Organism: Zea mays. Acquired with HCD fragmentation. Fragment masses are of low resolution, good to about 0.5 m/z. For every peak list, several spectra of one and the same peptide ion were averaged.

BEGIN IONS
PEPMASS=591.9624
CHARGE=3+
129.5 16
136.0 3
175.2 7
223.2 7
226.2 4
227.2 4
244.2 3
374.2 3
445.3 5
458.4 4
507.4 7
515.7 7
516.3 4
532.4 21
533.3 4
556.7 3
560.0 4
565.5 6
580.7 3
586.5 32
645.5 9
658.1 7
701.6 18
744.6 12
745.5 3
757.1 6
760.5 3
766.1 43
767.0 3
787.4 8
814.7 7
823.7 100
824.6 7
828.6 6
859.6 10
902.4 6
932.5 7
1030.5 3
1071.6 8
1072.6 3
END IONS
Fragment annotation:
y1+ +R 175.2
y3+ +AQ 374.2
y4+ +A 445.3
y4++ 223.2
y5+ +S 532.4
y6+ +I 645.5
y7+ +V 744.6
y8+ +D 859.6
y10+ +PD 1071.6
y12++ +SR 658.1
y13++ +S 701.6
y14++ +E 766.1
y15++ +D 823.7
b2+ +KD 244.2
b8++ 458.4
b9+ +D 1030.5
b9++ 515.7
b10++ +V 565.5
b2-H2O+ 226.2
b2-NH3+ 227.2
y5+ isotope 533.3
y7+ isotope 745.5
y10+ isotope 1072.6
Possible peptides: {"KDESSRPDDVISAAQR": 0.99}
Calculated monoisotopic mass: 1772.8653 Da
Bonds covered: 12 of 15
Residues whose order the peaks leave open: S5-R6, P7-D8, A14-Q15